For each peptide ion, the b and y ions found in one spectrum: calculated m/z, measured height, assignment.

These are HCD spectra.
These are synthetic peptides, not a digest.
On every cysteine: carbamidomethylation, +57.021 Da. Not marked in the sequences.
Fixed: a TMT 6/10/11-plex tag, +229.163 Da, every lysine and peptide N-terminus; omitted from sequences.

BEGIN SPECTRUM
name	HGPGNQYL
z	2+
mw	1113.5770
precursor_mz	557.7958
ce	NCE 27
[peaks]
[132.102,1] = y1
[295.165,10] = y2
[346.688,8] = b5++
[367.229,11] = b1
[410.717,100] = b6++
[423.224,1] = y3
[424.251,5] = b2
[492.248,46] = b7++
[578.325,2] = b4
[691.341,2] = y6
[692.368,9] = b5
[748.362,3] = y7
[820.426,12] = b6
END SPECTRUM

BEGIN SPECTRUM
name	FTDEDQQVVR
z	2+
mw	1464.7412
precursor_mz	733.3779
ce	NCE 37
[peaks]
[175.119,79] = y1
[274.187,12] = y2
[373.256,8] = y3
[377.239,34] = b1
[478.286,16] = b2
[501.314,7] = y4
[593.313,58] = b3
[629.373,100] = y5
[722.356,30] = b4
[744.400,12] = y6
[837.383,58] = b5
[873.442,35] = y7
[965.441,22] = b6
[988.469,8] = y8
[1089.517,17] = y9
[1093.500,19] = b7
[1192.568,7] = b8
[1291.637,9] = b9
END SPECTRUM

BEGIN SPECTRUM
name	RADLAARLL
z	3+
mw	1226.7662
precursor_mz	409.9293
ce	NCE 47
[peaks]
[132.102,6] = y1
[193.639,23] = b1++
[229.158,3] = b2++
[245.186,5] = y2
[286.671,100] = b3++
[343.213,14] = b4++
[378.732,17] = b5++
[386.271,3] = b1
[401.287,3] = y3
[414.250,4] = b6++
[457.308,3] = b2
[472.324,11] = y4
[543.361,20] = y5
[572.335,9] = b3
[656.445,6] = y6
[685.419,5] = b4
[756.457,5] = b5
[771.472,1] = y7
[827.494,2] = b6
[842.509,2] = y8
END SPECTRUM

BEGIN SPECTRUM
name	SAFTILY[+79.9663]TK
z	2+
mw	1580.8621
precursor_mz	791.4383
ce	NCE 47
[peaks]
[317.202,98] = b1
[376.276,53] = y1
[388.239,100] = b2
[477.323,32] = y2
[535.308,80] = b3
[636.355,98] = b4
[720.353,13] = y3
[749.440,35] = b5
[833.437,11] = y4
[862.524,16] = b6
[946.521,3] = y5
END SPECTRUM

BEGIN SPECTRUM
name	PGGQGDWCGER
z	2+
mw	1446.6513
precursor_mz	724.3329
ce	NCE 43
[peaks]
[175.119,78] = y1
[304.162,6] = y2
[327.223,1] = b1
[361.183,16] = y3
[384.244,15] = b2
[441.266,15] = b3
[521.214,12] = y4
[569.324,12] = b4
[626.346,8] = b5
[707.293,100] = y5
[741.373,78] = b6
[822.320,3] = y6
[879.341,6] = y7
[927.452,6] = b7
[1007.400,2] = y8
[1064.421,3] = y9
[1087.483,1] = b8
[1121.443,8] = y10
[1144.504,3] = b9
END SPECTRUM

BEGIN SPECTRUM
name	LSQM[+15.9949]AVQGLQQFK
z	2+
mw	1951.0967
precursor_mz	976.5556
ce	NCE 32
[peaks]
[343.254,76] = b1
[376.276,93] = y1
[430.286,40] = b2
[523.344,67] = y2
[558.345,61] = b3
[651.403,55] = y3
[705.380,21] = b4
[776.417,37] = b5
[779.461,63] = y4
[875.486,42] = b6
[892.545,22] = y5
[949.567,100] = y6
[1003.544,40] = b7
[1060.566,38] = b8
[1077.625,100] = y7
[1173.650,19] = b9
[1176.694,44] = y8
[1247.731,46] = y9
[1301.708,19] = b10
[1394.766,10] = y10
[1429.767,10] = b11
[1576.835,10] = b12
[1609.857,14] = y12
END SPECTRUM

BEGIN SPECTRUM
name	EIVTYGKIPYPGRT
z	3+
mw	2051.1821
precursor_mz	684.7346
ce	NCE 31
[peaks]
[120.066,3] = y1
[359.213,38] = b1
[430.241,22] = y4
[472.297,22] = b2
[571.365,17] = b3
[580.853,3] = y8++
[593.304,3] = y5
[609.364,8] = y9++
[625.381,67] = b7++
[672.413,14] = b4
[681.924,100] = b8++
[690.357,69] = y6
[690.896,9] = y10++
[741.419,13] = y11++
[790.954,14] = y12++
[803.441,8] = y7
[811.982,37] = b10++
[835.476,4] = b5
[847.496,13] = y13++
[889.019,6] = b12++
END SPECTRUM